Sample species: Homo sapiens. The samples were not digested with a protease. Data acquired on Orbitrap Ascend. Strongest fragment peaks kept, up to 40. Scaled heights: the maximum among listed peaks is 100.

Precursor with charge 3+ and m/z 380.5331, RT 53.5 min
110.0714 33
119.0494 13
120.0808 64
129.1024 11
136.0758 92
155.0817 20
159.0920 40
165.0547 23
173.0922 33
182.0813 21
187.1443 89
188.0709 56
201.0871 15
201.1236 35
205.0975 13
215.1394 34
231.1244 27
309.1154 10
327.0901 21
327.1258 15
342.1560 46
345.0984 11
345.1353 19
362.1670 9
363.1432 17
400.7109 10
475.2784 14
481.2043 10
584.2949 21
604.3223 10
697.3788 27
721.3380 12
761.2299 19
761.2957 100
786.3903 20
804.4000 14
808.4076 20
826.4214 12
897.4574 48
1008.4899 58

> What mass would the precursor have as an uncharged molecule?
1138.577 Da, calculated as (m/z − 1.00728) × 3.

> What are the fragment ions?
imm. H at 110.07 | imm. W at 159.09 | y1 at 205.10 | a2 at 215.14 | y2 at 342.16 | y4 at 584.29 | y5 at 697.38 | y6-H2O at 808.41 | y6 at 826.42 | y7 at 897.46 | y8-H2O at 1008.49

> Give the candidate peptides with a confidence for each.
1. IEAELNKHW | firm

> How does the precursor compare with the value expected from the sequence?
The computed m/z is 380.5330; the error is therefore +0.3 ppm.

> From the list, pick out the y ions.
y1, y2, y4, y5, y6 and y7.

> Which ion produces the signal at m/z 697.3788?
At m/z 697.3788 the ion is y5, which denotes the last 5 residues (LNKHW), charge 1+.

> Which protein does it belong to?
Nucleoporin NUP188 (NUP188, Q5SRE5), residues 32 to 40.